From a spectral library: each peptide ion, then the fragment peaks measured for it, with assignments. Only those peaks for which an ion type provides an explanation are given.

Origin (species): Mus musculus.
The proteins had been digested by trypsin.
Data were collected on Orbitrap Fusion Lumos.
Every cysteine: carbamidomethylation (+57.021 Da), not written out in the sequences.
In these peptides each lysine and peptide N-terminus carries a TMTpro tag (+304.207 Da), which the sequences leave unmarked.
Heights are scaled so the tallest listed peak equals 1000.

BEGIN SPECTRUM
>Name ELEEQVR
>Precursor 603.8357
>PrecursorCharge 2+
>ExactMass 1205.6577
#, m/z (Th), intensity, assignment
1, 112.087, 120, immonium R-NH3
2, 157.108, 56, y1-H2O
3, 158.092, 291, y1-NH3
4, 175.119, 1000, y1
5, 257.161, 142, y2-NH3
6, 274.187, 96, y2
7, 305.214, 205, cleaved tag
8, 372.177, 69, LEE internal
9, 385.219, 70, y3-NH3
10, 387.151, 64, EEQ internal
11, 402.246, 314, y3
12, 406.262, 124, a1
13, 434.257, 476, b1
14, 500.234, 56, LEEQ internal
15, 531.288, 347, y4
16, 547.340, 249, b2
17, 660.330, 57, y5
18, 676.383, 368, b3
19, 773.413, 256, y6
20, 777.429, 83, a4
21, 805.426, 244, b4
22, 933.483, 165, b5
23, 1032.549, 527, b6
END SPECTRUM
Estimated confidence: 98%